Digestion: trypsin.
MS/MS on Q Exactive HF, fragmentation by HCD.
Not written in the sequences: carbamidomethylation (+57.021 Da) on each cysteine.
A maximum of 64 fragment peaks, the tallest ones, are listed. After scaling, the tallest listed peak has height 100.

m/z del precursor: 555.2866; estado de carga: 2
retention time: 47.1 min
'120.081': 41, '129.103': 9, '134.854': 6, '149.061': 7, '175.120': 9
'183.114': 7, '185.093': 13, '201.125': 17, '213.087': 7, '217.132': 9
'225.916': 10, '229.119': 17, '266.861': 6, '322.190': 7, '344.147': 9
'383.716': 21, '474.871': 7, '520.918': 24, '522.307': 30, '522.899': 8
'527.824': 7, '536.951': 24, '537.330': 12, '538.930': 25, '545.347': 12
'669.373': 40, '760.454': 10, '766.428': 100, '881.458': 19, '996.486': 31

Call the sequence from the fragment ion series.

From precursor m/z 555.2866 and charge 2+, the neutral mass comes to 1108.559 Da.

Starting from water plus a proton (19.018), the y series reads from the C-terminus:
y1 175.120: +156.102 = R
y2 322.190: +147.070 = F
y4 522.307: +200.117 = a gap that could be L/I + S, or T + V
y5 669.373: +147.066 = F
y6 766.428: +97.055 = P
y7 881.458: +115.030 = D
y8 996.486: +115.028 = D
The last y ion falls 113.08 short of MH+, which corresponds to L/I

From the N-terminus, the b series, with one proton (1.007) as its origin:
b2 229.119: +228.112 = a gap that could be D + L/I, or E + V, or M + P
b3 344.147: +115.028 = D

Together the steps give LDDPF[gap 200.117]FR, with each open stretch written as its mass. Leu and Ile weigh the same, so both are written L.

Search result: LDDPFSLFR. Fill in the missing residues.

SL accounts for the 200.117 gap (calc. 200.116).
The whole peptide comes to 1108.555 Da, against 1108.559 measured.

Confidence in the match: 0.99
Ion assignments: y6 = 766.43 | immonium F = 120.08 | y5 = 669.37 | y8 = 996.49 | y4 = 522.31 | y6++ = 383.72 | y7 = 881.46 | b2 = 229.12 | a2 = 201.13 | internal DP-CO = 185.09 | y1 = 175.12 | b3 = 344.15 | internal DP = 213.09 | y2 = 322.19